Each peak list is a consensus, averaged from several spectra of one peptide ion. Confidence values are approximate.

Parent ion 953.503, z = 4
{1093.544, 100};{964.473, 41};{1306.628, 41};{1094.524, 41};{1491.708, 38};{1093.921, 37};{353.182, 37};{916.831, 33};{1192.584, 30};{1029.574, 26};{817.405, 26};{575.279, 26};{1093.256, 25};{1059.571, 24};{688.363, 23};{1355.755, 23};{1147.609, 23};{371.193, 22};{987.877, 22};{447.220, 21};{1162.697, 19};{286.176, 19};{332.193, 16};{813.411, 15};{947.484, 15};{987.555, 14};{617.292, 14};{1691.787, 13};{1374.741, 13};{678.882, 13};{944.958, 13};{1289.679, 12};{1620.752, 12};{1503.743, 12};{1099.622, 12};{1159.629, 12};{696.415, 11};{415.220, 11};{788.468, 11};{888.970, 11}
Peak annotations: 353.182: b3-H2O | 916.831: y25(3+) | 1029.574: y19(2+) | 1093.256: y30(3+) | 1059.571: y29(3+) | 1147.609: y31(3+) | 371.193: b3 | 987.877: y27(3+)+i | 1162.697: y10 | 987.555: y27(3+) | 617.292: b5-H2O | 1374.741: y25(2+) | 1289.679: y23(2+) | 788.468: y14(2+)
Ranked matches:
#1 ELQYTSEVLGLNYDKPQAADSTPKPQLKPQPVQK (strong, 90%)
Elemental formula: C170H272N44O55
Calculated mass: 3809.9840 Da
Share of listed intensity explained: 32%
Protein's organism: Escherichia coli
Order not fixed by the main ion series: E1-Q3, S6-E7, V8-L9, G10-L11, N12-K15, P16-D20, S21-K24, P25-K34

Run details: The biological material was derived from Escherichia coli. How were the ions fragmented? By HCD.